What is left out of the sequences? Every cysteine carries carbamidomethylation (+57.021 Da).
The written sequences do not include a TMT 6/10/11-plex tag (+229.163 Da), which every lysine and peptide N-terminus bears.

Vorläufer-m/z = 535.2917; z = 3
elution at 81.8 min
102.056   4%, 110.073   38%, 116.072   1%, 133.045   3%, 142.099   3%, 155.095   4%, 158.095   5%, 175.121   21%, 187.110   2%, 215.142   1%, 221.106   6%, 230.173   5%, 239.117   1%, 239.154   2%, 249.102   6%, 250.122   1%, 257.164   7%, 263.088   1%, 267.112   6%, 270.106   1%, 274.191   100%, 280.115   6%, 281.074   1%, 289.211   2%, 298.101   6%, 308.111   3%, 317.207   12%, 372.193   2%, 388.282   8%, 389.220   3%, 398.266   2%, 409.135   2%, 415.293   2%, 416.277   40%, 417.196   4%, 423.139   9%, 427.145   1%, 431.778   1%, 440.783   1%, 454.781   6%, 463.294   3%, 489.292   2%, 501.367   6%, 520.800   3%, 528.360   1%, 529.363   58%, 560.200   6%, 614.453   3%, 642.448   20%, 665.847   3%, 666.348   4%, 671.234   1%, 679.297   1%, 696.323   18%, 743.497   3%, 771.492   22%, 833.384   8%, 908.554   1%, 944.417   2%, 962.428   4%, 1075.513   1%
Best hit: SVLIEHCFDVR
Confidence: 0.99
Could also be: none in contention
Mods: only the fixed ones
Elemental formula: C68[13C]4H115N18[15N]O20S
Mass error: +8.8 ppm
Bonds covered: 9 of 10
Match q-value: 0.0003
From protein: CRISPR-associated protein, CT1132 family (Dhaf_3938, B8FSG4)
Position in protein: 106-116
Neutral mass: 1602.853 Da
Order not fixed by the main ion series: C7-F8
Peak assignments: {"immonium E": 102.06, "immonium H": 110.07, "immonium C(cam)": 133.05, "y1-NH3": 158.10, "y1": 175.12, "cleaved tag": 230.17, "internal-EH-CO": 239.12, "internal-EH-H2O": 249.10, "y2-NH3": 257.16, "internal-EH": 267.11, "internal-HC-CO": 270.11, "y2": 274.19, "internal-CF-CO": 280.12, "a1": 289.21, "internal-HC": 298.10, "internal-CF": 308.11, "b1": 317.21, "y3-NH3": 372.19, "a2": 388.28, "y3": 389.22, "b2-H2O": 398.27, "internal-EHC-H2O": 409.14, "b2": 416.28, "y6^2": 417.20, "internal-CFD": 423.14, "internal-EHC": 427.15, "b6^2": 454.78, "a3": 501.37, "b3": 529.36, "internal-HCFD": 560.20, "a4": 614.45, "b4": 642.45, "b9^2": 665.85, "b9^2 iso1": 666.35, "y5-NH3": 679.30, "y5": 696.32, "a5": 743.50, "b5": 771.49, "y6": 833.38, "b6": 908.55, "y7-H2O": 944.42, "y7": 962.43, "y8": 1075.51}

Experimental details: The biological source of the sample is Desulfitobacterium hafniense DCB-2. Sample details: strain: DCB-2; material: cells; extract: OFF-Gel peptide fraction; fraction: 05. The digest was prepared with trypsin. Acquisition: HCD on Orbitrap Fusion Lumos.